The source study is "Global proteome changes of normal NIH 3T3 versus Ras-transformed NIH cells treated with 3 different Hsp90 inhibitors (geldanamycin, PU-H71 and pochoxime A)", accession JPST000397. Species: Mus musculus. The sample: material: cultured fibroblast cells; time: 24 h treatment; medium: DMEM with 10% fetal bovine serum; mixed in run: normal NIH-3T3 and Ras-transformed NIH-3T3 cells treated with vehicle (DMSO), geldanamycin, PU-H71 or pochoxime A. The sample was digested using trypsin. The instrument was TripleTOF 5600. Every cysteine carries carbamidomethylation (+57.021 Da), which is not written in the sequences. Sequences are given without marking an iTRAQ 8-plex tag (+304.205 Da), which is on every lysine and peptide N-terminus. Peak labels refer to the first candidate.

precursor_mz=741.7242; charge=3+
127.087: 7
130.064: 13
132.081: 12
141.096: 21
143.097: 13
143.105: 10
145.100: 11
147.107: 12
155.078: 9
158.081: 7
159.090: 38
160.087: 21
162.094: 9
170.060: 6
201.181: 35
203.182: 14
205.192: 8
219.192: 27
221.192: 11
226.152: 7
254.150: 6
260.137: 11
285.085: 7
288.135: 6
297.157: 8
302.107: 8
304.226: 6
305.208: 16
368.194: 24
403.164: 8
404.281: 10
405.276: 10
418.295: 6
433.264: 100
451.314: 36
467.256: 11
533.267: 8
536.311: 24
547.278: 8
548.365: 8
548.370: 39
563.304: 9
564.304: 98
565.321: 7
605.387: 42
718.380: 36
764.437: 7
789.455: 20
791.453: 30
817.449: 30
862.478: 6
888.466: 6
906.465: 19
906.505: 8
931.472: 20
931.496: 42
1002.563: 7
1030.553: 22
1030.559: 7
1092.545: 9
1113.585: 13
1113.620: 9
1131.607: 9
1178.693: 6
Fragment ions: 451.314 y1 +K; 548.370 y2 +P; 605.387 y3 +G; 791.453 y5 +GE; 906.465 y6 +D; 1092.545 y7 +W; 433.264 b1 +Q; 564.304 b2 +M; 718.380 b4 +PG; 817.449 b5 +V; 931.496 b6 +N; 1030.559 b7 +V; 1131.607 b8 +T; 888.466 y6-H2O; 547.278 b2-NH3; 1113.585 b8-H2O; 405.276 a1; 536.311 a2; 789.455 a5; 1002.563 a7; 254.150 internal PGV; 260.137 internal TW-CO; 288.135 internal TW; 467.256 internal PGVNV; 159.090 imm(W); 305.208 intact tag
Matches:
1. QMPGVNVTWDGEGPK, 0.99
Chemical formula: C84[13C]14H155N25[15N]2O29S; Calculated mass: 2222.1615 Da; Error: -4.8 ppm; Explained intensity: 60%; Protein: Pyruvate dehydrogenase protein X component, mitochondrial (Pdhx, Q8BKZ9); Residues: 342-356; Order not shown by the fragments: P3-G4, G11-E12